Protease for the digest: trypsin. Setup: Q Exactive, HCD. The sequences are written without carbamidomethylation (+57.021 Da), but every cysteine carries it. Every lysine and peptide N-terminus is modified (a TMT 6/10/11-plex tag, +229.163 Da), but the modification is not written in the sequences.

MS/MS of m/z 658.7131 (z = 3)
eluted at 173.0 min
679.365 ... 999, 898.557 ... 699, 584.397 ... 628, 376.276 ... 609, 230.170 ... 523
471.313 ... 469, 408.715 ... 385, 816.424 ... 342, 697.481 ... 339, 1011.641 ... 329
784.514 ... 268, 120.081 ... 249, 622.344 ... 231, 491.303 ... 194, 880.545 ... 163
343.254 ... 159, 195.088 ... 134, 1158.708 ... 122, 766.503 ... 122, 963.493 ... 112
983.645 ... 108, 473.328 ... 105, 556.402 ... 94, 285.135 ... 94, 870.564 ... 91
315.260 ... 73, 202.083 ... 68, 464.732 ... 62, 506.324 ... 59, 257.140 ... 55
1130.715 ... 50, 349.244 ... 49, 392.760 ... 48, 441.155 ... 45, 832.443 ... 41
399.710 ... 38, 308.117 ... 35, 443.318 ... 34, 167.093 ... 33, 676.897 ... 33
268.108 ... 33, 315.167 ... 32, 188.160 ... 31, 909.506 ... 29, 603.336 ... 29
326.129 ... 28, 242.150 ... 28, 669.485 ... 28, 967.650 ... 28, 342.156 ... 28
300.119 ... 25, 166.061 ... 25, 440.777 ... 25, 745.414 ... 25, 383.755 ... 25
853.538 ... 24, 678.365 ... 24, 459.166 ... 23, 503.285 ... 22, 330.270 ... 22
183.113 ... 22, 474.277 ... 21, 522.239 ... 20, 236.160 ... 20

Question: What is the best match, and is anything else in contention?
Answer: LQLLSNLFHGMDK (confidence 99%)

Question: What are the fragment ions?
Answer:
ion	m/z
immonium F	120.081
int HG-CO	167.093
int HG	195.088
int SN	202.083
whole tag	230.170
int QL	242.150
int FH-CO	257.140
int FH	285.135
int LSN	315.167
a1+	315.260
int HGM	326.129
int FHG	342.156
b1+	343.254
y1+	376.276
y5-H2O++	399.710
y5++	408.715
int HGMD	441.155
a2+	443.318
b2+	471.313
y2-NH3+	474.277
y2+	491.303
a3+	556.402
b3+	584.397
y3+	622.344
a4+	669.485
b10++	676.897
y4+	679.365
b4+	697.481
b5-H2O+	766.503
b5+	784.514
y5+	816.424
a6+	870.564
b6-H2O+	880.545
b6+	898.557
y6+	963.493
a7+	983.645
b7+	1011.641
a8+	1130.715
b8+	1158.708

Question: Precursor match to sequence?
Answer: The mass error is 0.0 ppm, as the calculated m/z is 658.7131.

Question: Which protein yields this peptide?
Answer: Eukaryotic translation initiation factor 3 subunit M (EIF3M, Q7L2H7), residues 103 to 115.

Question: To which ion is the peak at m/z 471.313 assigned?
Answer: m/z 471.313 is assigned as b2+, that is, the first 2 residues (LQ), charge 1+.

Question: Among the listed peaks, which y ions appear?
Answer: y1, y2, y3, y4, y5 and y6.